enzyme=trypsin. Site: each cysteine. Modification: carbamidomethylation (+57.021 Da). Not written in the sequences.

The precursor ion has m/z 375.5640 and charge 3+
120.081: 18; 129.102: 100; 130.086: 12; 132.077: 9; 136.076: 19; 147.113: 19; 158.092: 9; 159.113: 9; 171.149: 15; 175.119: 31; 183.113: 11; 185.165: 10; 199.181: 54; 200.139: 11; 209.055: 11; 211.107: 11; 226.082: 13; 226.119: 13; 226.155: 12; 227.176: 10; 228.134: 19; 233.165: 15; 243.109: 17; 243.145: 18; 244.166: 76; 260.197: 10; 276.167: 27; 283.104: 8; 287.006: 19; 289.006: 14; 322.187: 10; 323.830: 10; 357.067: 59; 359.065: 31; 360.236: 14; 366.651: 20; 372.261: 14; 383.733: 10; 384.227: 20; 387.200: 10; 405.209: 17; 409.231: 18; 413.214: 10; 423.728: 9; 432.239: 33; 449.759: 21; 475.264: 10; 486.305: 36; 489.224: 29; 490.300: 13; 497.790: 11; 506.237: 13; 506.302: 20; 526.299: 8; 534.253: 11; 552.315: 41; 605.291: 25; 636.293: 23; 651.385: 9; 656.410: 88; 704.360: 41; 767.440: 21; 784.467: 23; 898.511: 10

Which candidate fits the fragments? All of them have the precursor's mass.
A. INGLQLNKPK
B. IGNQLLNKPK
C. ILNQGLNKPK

The answer is C. b and y ions matched in the spectrum: 7 for A, 7 for B and 11 for C.

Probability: 0.99
Peaks accounted for: y1-H2O at 129.102, y1-NH3 at 130.086, y1 at 147.113, a2 at 199.181, y2-H2O at 226.155, b2 at 227.176, y2 at 244.166, y3 at 372.261, y7-NH3(2+) at 384.227, int(LNQG) at 413.214, y8(2+) at 449.759, y4 at 486.305, y9-NH3(2+) at 497.790, y9(2+) at 506.302, b5 at 526.299, y6 at 656.410, y7-NH3 at 767.440, y7 at 784.467, y8 at 898.511